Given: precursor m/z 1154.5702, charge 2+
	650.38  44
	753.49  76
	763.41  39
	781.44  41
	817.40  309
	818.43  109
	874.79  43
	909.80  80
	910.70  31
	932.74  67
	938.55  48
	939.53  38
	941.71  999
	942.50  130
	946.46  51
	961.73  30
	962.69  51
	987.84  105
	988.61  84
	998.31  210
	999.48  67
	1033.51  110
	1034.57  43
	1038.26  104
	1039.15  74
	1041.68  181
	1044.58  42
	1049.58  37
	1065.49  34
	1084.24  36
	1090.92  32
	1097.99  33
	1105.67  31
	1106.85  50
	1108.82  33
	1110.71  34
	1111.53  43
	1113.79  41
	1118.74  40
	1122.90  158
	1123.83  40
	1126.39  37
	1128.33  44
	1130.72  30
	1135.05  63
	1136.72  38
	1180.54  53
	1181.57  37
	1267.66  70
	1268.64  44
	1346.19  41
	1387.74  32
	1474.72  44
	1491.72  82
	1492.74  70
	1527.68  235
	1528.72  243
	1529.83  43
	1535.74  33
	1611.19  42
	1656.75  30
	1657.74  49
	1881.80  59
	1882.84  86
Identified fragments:
mz,ion
941.71,y16++
817.40,y7
1528.72,y13 M+1
1527.68,y13
998.31,y17++
1041.68,b9 or y18++
1033.51,y9
818.43,y7 M+1
1491.72,b13
753.49,a7
1267.66,y11
1492.74,b13 M+1
1881.80,y16
1180.54,y10
946.46,y8
1474.72,b13-NH3
1268.64,y11 M+1
1034.57,y9 M+1
1111.53,b10-NH3
781.44,b7
763.41,b7-H2O
1181.57,y10 M+1
1110.71,b10-H2O
1097.99,y19++
1656.75,y14
Interpretation: LLSLPQEPYSFSEPAQQAM(+15.99)R (probable, 90%); or LLSLPQEPYSFSEP(+15.99)AQQAMR (outside chance, 5%)
Same sequence; the site is what is uncertain.
Modifications: oxidation on M19
Calculated mass: 2307.1205 Da
Matched intensity: 61%
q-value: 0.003
Termini: one end was not made by the enzyme
Stretches of unproven order: L2-S3, P5-Q6, P8-Y9, P14-R20

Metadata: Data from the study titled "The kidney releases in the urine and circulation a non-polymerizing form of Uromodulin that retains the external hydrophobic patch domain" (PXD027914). The sample originates from Homo sapiens. Conditions of this sample: method: Orbitrap Fusion Lumos, trypsin digest, CID. enzyme=trypsin. Fragmented using CID. Fragments were measured at unit resolution, so match them within 0.5 m/z.